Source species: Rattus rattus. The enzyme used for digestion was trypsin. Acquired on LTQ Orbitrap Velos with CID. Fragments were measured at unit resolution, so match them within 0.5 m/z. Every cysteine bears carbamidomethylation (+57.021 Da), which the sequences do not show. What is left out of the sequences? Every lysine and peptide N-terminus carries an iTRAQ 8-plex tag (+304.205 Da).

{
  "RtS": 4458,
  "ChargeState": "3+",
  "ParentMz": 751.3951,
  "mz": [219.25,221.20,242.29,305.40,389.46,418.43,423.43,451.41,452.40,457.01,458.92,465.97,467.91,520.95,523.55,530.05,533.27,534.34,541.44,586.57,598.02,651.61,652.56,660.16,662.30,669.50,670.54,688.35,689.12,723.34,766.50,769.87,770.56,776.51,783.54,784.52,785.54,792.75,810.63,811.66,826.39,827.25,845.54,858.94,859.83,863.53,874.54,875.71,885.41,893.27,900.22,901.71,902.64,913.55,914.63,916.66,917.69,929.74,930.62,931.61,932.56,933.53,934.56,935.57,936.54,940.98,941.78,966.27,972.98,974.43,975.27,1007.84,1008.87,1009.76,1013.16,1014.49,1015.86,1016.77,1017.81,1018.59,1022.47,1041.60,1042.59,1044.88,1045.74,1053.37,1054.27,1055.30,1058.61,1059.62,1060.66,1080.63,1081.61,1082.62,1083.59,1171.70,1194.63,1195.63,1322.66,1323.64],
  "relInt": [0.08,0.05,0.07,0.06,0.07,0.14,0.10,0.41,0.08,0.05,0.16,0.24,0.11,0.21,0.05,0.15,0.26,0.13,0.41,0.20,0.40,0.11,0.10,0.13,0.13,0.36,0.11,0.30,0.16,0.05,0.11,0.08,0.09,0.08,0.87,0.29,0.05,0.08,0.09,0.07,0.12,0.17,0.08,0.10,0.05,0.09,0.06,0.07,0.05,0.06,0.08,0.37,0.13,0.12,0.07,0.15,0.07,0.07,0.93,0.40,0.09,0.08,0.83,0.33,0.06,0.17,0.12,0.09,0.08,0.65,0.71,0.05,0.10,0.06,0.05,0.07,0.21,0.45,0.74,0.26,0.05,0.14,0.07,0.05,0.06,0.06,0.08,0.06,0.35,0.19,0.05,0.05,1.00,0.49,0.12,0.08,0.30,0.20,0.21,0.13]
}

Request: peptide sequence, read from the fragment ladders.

The precursor has m/z 751.3951 and charge 3+, which gives a neutral mass of 2251.163 Da.

y fragments, read from the C-terminus, starting with one water and one proton (19.018):
y1 451.41: +432.39 = K(+304.21)
y ion 669.50: +218.09 = tentatively A + F, or A + M(+15.99), or M + S, order unknown
y ion 783.54: +114.04 = N
y ion 930.62: +147.08 = F
y ion 1058.61: +127.99 = Q
y ion 1171.70: +113.09 = L/I
Mass difference, last y ion to MH+: 1080.47 = a gap, left open

b ladder (N-terminus first), start = proton (1.007):
b1 418.43: +417.42 = L/I with the terminal +304.21
b ion 776.51: +358.08 = a gap, left open
b ion 863.53: +87.02 = S
b ion 934.56: +71.03 = A
b ion 1081.61: +147.05 = F
b ion 1194.63: +113.02 = L/I
b ion 1322.66: +128.03 = Q

Sequence with mass gaps: L{358.08}SAFLQFN{218.09}K. Mass does not tell L from I, so L stands for either.

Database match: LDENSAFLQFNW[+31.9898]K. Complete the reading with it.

Gap 358.08 -> DEN (358.112)
Gap 218.09 -> W[+31.9898] (218.069)
Whole peptide: calculated 2251.173 Da, measured 2251.163.

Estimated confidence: fairly high, 90%
Interpreted peaks: 418.43 b1, 451.41 y1, 452.40 y1 iso1, 458.92 b6-H2O^2, 465.97 y4^2, 467.91 b6^2, 530.05 y5^2, 541.44 b7^2, 586.57 y6^2, 598.02 b8^2, 660.16 y7^2, 662.30 b3 or b9^2, 669.50 y2, 670.54 y2 iso1, 766.50 y3-NH3, 776.51 b4, 783.54 y3, 784.52 y3 iso1, 845.54 b5-H2O, 863.53 b5, 901.71 b12^2, 913.55 y4-NH3, 914.63 y4-NH3 iso1, 930.62 y4, 931.61 y4 iso1, 934.56 b6, 935.57 b6 iso1, 1041.60 y5-NH3, 1042.59 y5-NH3 iso1, 1058.61 y5, 1059.62 y5 iso1, 1081.61 b7, 1082.62 b7 iso1, 1171.70 y6, 1194.63 b8, 1195.63 b8 iso1, 1322.66 b9, 1323.64 b9 iso1